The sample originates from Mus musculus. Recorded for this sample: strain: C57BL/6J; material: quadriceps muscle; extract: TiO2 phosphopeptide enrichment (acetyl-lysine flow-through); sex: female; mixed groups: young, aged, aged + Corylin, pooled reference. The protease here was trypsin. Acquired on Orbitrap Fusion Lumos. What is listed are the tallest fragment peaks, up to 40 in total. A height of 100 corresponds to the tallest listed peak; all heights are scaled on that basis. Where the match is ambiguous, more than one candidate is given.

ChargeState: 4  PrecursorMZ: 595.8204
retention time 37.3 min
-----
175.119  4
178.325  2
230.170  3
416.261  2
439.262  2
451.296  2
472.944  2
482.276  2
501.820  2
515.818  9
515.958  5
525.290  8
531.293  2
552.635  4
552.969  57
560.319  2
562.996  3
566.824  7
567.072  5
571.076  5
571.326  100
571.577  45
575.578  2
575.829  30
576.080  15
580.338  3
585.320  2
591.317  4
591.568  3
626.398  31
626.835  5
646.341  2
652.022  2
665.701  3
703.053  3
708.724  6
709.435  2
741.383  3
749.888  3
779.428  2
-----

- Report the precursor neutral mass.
  Taking the proton mass 1.00728 off the m/z and then multiplying by 4 gives 2379.252 Da.

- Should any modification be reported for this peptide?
  Yes, this peptide has a TMT 6/10/11-plex tag on the N-terminus, a TMT 6/10/11-plex tag on K5 and phosphorylation on T11.

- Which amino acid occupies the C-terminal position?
  R = arginine.

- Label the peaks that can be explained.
  - y1, 175.119
- tag ion, 230.170
- y3, 416.261
- b8^3, 439.262
- b5^2, 451.296
- b9^3, 482.276
- b6^2, 515.818
- b10^3, 525.290
- precursor-H3PO4^4, 571.326
- precursor-H3PO4^4 isotope, 571.577
- b7^2, 580.338
- precursor-H2O^4, 591.317
- precursor-NH3^4, 591.568
- y5, 626.398
- y10-H3PO4^2, 626.835
- y6-H3PO4, 709.435

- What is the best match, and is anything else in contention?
  (+229.16)-VGASK(+229.16)EEREET(+79.97)PIQLR
Assignment confidence: confident, 99%